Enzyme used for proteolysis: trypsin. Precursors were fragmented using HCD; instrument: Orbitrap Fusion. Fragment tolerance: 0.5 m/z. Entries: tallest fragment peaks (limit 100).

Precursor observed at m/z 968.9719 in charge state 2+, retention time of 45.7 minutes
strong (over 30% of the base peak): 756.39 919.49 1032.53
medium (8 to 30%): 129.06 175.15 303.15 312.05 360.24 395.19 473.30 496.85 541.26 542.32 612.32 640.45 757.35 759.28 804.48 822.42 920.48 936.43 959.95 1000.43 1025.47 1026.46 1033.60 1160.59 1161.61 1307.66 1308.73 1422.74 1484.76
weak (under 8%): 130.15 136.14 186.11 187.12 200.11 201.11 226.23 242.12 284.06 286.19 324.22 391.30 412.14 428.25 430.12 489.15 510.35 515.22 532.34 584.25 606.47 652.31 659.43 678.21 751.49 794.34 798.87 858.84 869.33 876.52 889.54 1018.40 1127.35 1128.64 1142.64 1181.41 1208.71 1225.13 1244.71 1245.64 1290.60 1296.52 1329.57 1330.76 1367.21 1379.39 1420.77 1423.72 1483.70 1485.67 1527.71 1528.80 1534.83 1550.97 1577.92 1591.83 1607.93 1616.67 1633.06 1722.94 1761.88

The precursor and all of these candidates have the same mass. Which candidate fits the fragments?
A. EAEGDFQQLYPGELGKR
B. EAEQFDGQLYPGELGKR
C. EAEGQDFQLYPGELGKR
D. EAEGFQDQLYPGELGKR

(C)
Tally of matched b and y ions: 17 for A, 16 for B, 20 for C and 17 for D.

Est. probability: 99%
Peak identities: y1 = 175.15 | y2 = 303.15 | y3 = 360.24 | y4 = 473.30 | y6 = 659.43 | y7 = 756.39 | y8 = 919.49 | y9 = 1032.53 | y10 = 1160.59 | y11 = 1307.66 | y12 = 1422.74 | y14 = 1607.93 | y14²⁺ = 804.48 | b2 = 201.11 | b5 = 515.22 | b9 = 1018.40 | b10 = 1181.41 | y2-NH3 = 286.19 | y5-H2O = 584.25 | y10-H2O = 1142.64 | y11-NH3 = 1290.60 | b3-H2O = 312.05 | b6-H2O = 612.32 | b7-H2O = 759.28 | b9-H2O = 1000.43 | b15-H2O = 1616.67 | precursor-H2O²⁺ = 959.95 | Y immonium = 136.14 | y7 M+1 = 757.35 | y8 M+1 = 920.48 | y9 M+1 = 1033.60 | y10 M+1 = 1161.61 | y11 M+1 = 1308.73 | y12 M+1 = 1423.72